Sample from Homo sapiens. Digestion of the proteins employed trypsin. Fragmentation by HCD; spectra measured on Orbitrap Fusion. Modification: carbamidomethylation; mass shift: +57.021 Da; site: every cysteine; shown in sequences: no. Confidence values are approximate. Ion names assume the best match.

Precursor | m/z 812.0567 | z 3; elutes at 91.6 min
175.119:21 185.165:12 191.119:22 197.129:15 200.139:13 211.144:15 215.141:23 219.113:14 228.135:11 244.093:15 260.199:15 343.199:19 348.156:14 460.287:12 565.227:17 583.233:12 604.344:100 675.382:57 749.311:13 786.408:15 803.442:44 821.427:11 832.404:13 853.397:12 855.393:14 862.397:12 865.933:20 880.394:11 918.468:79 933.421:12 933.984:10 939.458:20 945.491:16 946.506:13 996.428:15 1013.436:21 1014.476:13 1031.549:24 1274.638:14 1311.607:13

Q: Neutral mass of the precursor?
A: 2433.148 Da, the result of (m/z minus 1.00728) times 3.

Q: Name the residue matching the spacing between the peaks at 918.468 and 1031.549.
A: Gap: 113.081 | Match: leucine or isoleucine (L/I) | Residue mass: 113.084

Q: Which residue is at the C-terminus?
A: The residue is arginine (R).

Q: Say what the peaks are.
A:
175.119,y1+
460.287,y4+
604.344,y6+
675.382,y7+
803.442,y8+
918.468,y9+
1031.549,y10+
1274.638,y12+
219.113,b2+
348.156,b3+
1013.436,b8+
786.408,y8-NH3+
996.428,b8-NH3+
191.119,a2+
197.129,int(TL-H2O)
215.141,int(TL)
244.093,int(NE)

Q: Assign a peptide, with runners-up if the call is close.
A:
  AFEYNM[+15.9949]QIFNELDQAGSTLAR (prob. 99%)

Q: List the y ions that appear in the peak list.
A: y1, y4, y6, y7, y8, y9, y10 and y12.

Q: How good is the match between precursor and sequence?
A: The expected m/z is 812.0496, making the error +8.7 ppm.

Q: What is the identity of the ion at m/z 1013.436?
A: m/z 1013.436: b8+, the first 8 residues (AFEYNMQI), charge 1+.